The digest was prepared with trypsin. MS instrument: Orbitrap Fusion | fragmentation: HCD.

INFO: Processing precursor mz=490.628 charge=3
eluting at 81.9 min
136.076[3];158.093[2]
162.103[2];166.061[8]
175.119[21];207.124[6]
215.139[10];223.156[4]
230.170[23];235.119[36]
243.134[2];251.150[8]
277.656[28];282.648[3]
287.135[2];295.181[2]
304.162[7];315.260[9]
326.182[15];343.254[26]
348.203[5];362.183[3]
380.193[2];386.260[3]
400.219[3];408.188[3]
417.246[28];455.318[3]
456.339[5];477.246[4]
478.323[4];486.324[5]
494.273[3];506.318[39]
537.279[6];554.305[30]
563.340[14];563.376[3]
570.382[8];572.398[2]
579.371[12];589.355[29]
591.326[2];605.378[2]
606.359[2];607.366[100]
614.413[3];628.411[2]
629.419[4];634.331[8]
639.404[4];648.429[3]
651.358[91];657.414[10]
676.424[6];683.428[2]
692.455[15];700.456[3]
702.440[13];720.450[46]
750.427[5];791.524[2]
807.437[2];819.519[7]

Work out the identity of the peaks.
b3 at 607.37, y5 at 651.36, b4 at 720.45, b2 at 506.32, PH internal at 235.12, y4 at 554.31, b3-18 at 589.36, y3 at 417.25, y4(2+) at 277.66, b1 at 343.25, intact tag at 230.17, y1 at 175.12, a4 at 692.46, y5(2+) at 326.18, b4-18 at 702.44, a3 at 579.37, TL internal at 215.14, a1 at 315.26, y5-17 at 634.33, HL internal at 251.15, b5 at 819.52, y2 at 304.16, PH-28 internal at 207.12, y4-17 at 537.28, y6 at 750.43, PHL internal at 348.20, HL-28 internal at 223.16, a2 at 478.32, PHLE internal at 477.25, y3-17 at 400.22, imm(Y) at 136.08, HLE-18 internal at 362.18, LE internal at 243.13, a5 at 791.52, HLE internal at 380.19, y1-17 at 158.09, y2-17 at 287.14

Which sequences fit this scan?
#1 (+229.16)-LYTLVPHLER (confidence 99%)

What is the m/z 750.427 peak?
The ion y6 gives the peak at m/z 750.427; it corresponds to the last 6 residues (VPHLER), charge 1+.

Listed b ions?
b1, b2, b3, b4 and b5.

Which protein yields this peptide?
Cytochrome P450 6a2 (Cyp6a2, P33270), residues 372 to 381.

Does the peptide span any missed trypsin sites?
Zero.